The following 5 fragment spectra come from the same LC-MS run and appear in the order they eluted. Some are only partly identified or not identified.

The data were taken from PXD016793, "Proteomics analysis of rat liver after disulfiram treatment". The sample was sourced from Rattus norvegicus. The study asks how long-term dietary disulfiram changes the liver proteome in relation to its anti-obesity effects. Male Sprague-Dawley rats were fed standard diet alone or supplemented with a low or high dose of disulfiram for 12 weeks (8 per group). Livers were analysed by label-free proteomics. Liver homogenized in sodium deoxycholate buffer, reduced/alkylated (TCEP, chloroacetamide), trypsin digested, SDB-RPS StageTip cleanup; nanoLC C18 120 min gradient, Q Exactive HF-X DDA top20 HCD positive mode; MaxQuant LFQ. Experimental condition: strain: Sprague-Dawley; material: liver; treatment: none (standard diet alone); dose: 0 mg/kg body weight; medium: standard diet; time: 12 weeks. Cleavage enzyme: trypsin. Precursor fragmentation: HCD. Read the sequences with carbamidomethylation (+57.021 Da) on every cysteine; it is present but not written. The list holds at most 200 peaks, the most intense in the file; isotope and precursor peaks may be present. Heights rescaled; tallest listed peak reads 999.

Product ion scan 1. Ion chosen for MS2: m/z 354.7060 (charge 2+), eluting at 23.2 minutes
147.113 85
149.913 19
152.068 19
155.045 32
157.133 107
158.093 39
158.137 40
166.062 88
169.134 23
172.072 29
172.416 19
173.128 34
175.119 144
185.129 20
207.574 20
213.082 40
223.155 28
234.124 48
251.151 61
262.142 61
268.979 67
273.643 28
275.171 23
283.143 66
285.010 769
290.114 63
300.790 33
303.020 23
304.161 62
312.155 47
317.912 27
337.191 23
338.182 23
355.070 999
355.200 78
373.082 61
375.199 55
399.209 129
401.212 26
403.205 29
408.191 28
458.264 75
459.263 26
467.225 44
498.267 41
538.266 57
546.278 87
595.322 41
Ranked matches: unidentified

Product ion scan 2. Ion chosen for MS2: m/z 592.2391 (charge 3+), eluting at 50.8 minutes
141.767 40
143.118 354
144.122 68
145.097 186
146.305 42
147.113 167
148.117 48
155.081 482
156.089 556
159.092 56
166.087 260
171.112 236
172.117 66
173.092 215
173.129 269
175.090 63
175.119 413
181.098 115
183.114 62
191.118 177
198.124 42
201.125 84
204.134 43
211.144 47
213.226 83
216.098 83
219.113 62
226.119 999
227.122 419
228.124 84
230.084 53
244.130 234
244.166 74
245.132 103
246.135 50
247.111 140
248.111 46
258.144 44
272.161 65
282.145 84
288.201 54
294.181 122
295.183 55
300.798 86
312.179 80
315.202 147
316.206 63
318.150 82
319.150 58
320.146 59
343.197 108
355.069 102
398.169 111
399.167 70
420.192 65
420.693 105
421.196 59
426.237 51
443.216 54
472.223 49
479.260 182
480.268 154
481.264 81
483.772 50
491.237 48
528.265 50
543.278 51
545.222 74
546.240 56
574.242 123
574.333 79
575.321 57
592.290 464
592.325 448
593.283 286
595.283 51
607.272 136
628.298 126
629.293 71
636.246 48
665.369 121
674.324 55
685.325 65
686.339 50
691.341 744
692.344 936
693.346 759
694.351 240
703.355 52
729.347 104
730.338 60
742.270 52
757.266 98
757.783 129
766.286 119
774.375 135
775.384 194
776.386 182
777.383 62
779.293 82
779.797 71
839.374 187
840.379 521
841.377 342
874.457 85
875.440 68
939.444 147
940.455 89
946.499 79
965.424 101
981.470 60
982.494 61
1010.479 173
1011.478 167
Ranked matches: no reliable match

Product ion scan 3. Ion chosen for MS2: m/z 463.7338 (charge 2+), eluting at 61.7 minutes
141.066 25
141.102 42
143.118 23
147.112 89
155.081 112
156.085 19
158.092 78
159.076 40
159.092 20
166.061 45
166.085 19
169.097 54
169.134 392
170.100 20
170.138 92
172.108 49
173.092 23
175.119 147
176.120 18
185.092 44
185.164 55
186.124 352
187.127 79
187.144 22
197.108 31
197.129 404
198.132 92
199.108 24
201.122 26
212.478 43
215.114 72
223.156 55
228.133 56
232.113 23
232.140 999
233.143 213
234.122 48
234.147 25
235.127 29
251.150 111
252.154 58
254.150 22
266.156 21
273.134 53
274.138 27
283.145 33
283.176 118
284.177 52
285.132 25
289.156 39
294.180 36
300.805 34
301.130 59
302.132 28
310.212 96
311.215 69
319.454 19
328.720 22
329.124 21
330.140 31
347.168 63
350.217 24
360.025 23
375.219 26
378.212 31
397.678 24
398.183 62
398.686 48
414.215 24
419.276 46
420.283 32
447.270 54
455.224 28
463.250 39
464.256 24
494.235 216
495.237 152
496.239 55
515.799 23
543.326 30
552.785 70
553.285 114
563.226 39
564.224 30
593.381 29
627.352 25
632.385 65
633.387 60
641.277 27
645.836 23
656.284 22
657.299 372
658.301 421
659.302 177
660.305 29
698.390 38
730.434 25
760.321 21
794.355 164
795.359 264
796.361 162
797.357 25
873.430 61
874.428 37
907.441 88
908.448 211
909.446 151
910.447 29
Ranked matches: none found

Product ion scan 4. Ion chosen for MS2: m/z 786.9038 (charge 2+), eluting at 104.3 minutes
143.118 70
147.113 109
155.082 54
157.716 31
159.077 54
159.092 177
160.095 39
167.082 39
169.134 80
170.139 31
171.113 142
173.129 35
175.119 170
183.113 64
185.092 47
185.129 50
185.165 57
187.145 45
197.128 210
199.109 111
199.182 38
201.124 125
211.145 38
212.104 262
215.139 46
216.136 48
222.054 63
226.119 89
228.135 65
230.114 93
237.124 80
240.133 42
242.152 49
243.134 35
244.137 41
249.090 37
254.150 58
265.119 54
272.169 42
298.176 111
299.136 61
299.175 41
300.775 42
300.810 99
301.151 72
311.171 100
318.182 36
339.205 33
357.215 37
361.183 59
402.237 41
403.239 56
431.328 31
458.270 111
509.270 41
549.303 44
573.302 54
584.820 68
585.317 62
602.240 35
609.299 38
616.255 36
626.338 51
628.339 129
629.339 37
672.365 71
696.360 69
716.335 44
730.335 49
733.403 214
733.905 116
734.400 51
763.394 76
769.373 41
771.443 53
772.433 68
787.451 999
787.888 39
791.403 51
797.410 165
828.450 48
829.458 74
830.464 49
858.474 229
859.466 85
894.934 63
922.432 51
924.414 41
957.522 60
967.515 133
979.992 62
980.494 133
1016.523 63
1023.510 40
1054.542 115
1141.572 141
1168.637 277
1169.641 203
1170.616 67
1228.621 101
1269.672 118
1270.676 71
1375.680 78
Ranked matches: not identified

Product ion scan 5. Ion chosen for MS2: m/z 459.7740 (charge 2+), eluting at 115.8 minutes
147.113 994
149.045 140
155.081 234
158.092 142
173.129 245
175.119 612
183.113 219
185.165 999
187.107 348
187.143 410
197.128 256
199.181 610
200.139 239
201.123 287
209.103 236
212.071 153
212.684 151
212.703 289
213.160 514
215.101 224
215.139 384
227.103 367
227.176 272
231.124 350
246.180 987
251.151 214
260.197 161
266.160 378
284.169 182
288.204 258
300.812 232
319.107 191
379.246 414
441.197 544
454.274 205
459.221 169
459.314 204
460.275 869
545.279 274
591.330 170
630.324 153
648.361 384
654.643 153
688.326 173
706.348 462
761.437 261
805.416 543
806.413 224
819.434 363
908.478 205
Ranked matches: not identified